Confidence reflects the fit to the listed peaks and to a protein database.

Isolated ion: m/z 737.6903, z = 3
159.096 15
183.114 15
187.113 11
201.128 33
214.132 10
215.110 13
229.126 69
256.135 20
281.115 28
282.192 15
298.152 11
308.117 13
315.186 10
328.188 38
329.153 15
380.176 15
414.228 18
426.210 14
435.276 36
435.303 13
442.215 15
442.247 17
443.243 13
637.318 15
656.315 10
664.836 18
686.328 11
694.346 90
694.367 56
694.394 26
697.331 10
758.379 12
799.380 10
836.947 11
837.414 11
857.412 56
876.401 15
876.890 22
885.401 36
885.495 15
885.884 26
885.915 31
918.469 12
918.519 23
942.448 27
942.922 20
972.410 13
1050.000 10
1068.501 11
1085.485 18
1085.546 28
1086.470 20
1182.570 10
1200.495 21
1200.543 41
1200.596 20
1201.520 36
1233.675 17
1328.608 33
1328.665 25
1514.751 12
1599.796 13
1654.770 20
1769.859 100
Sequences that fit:
- LDVNPGTWKDNNYGSDFIR (99%)
Elemental formula: C98H143N27O32
Monoisotopic mass: 2210.0392 Da
Precursor mass error: +4.4 ppm
Matched intensity: 54%
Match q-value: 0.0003
Order not shown by the fragments: L1-D2, P5-T7, S15-D16, F17-R19
Ion assignments: 201.128 a(2); 229.126 b(2); 315.186 int(WK); 328.188 b(3); 414.228 a(4); 435.276 y(3); 442.215 b(4); 637.318 y(5); 656.315 y(11)-NH3++; 664.836 y(11)++; 694.346 y(6); 697.331 b(7); 799.380 y(13)-H2O++; 857.412 y(7); 876.401 y(15)-H2O++; 876.890 y(15)-NH3++; 885.401 y(15)++; 885.915 y(15)++ M+1; 942.448 y(16)++; 1068.501 y(9)-NH3; 1085.485 y(9); 1200.543 y(10); 1328.608 y(11); 1514.751 y(12); 1654.770 y(14)-H2O; 1769.859 y(15)

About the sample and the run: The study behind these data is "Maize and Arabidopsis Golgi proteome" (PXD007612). Species listed for the study: Arabidopsis thaliana and Zea mays. Digestion protease: trypsin. Recorded on TripleTOF 5600.